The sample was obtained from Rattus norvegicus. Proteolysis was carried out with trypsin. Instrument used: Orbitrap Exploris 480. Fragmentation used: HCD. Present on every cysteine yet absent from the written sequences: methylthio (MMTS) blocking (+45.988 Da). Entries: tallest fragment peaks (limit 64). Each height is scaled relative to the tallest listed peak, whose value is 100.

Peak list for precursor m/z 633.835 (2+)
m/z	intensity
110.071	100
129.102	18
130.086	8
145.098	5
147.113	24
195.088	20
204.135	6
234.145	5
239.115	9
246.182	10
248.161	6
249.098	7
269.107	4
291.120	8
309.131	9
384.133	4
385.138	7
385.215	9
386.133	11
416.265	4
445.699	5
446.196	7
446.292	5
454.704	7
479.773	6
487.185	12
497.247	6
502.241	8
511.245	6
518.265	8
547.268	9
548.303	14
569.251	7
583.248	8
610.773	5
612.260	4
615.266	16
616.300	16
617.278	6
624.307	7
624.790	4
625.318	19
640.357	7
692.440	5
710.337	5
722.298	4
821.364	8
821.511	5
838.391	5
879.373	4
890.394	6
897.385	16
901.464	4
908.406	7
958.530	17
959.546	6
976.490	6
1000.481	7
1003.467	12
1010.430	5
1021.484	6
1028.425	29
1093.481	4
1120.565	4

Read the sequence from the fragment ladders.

At charge 2+, a precursor m/z of 633.835 gives a neutral mass of 1265.655 Da.

y-ion ladder, read starting at the C-terminus, from H2O plus a proton (19.018):
y1 147.113: +128.095 = K
y2 246.182: +99.069 = V
y4 446.292: +200.110 = a gap consistent with L/I + S, or T + V
y6 692.440: +246.148 = a gap consistent with F + V
y8 958.530: +266.090 = a gap consistent with E + H
Step from the last y ion to MH+: 308.13 = an unassigned stretch

b ladder as read from the N-terminus, with a proton (1.007) as the base:
b(n) 309.131: +308.124 = an unassigned stretch
b(n) 446.196: +137.065 = H
b(n) 722.298: +276.102 = a gap consistent with E + F
b(n) 821.364: +99.066 = V
b(n) 908.406: +87.042 = S
b(n) 1021.484: +113.078 = L/I
b(n) 1120.565: +99.081 = V
(MH+ - H2O) less the final b ion: 128.09 = K

From b 446.196, y 692.440 and the neutral mass: 129.03 = E
From b 722.298, y 692.440 and the neutral mass: 147.07 = F

Putting the steps together: [308.124 Da]HEFVSLVK. This is not a full sequence. Each L may be isoleucine.

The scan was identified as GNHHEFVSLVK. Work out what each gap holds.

- GNH: calculated 308.123, observed 308.124
Calculated mass 1265.652 Da; observed 1265.655 Da.

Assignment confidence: high
Peak annotations: 110.07: imm. H, 147.11: y1+, 625.32: parent-NH3++, 129.10: y1-H2O+, 958.53: y8+, 548.30: y9++, 1003.47: b9-H2O+, 246.18: y2+, 309.13: b3+, 291.12: b3-H2O+, 130.09: y1-NH3+, 821.36: b7+, 502.24: b9-H2O++, 908.41: b8+, 446.20: b4+, 454.70: b8++, 479.77: y8++, 890.39: b8-H2O+, 511.25: b9++, 1021.48: b9+, 445.70: b8-H2O++, 692.44: y6+, 446.29: y4+, 722.30: b6+, 1120.57: b10+